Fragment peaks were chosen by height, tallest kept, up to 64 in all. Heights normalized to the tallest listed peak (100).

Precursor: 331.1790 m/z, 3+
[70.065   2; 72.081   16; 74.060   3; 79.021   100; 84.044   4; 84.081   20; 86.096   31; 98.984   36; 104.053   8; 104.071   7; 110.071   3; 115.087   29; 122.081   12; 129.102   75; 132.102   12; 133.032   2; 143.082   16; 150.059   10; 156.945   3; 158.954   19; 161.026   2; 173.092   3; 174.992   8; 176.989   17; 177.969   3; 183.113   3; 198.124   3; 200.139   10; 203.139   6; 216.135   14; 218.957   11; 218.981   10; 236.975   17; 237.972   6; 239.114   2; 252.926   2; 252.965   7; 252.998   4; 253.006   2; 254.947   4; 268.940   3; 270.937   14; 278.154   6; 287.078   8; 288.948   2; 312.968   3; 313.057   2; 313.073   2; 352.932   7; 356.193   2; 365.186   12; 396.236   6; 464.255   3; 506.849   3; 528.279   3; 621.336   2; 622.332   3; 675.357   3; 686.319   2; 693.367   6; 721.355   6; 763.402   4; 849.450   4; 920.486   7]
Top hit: AAKEQVSKM (confident, 99%)
Mods: none; Theoretical neutral mass: 990.5168 Da; Bond coverage: 7 of 8; Protein match: Nucleoprotein TPR (TPR, P12270); Position in protein: 1098-1106; Residues the ladder does not order: E4-Q5
Peaks accounted for: imm(V) = 72.081; imm(E-H2O) = 84.044; imm(K-NH3) = 84.081; imm(M) = 104.053; a(2) = 115.087; b(2) = 143.082; y(1) = 150.059; y(2) = 278.154; y(3) = 365.186; y(4) = 464.255; b(5) = 528.279; y(6) = 721.355; y(7) = 849.450; y(8) = 920.486

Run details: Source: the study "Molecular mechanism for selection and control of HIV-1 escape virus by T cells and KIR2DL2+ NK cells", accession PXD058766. Species in the dataset: Homo sapiens and Human immunodeficiency virus 1. The study examines how HLA-C*12:02-restricted CD8+ T cells select an HIV-1 Pol escape mutant (PolV472A) and how KIR2DL2+ NK cells recognise cells infected with it. HLA class I immunopeptidomes were profiled from CD4.221-C*12:02 cells infected with wild-type NL4-3 or the PolV472A mutant virus, each sample split into odd and even HPLC fraction pools. Conditions of this sample: strain: CD4.221-C*12:02; material: B lymphoblastoid cells; treatment: HIV-1 NL4-3 PolV472A infection; genotype: virus Pol V472A mutant; time: 3 days post infection; extract: HLA class I peptides (W6/32 immunoprecipitation); fraction: odd fraction pool. No protease step here; the peptides were measured undigested. MS used: Q Exactive HF.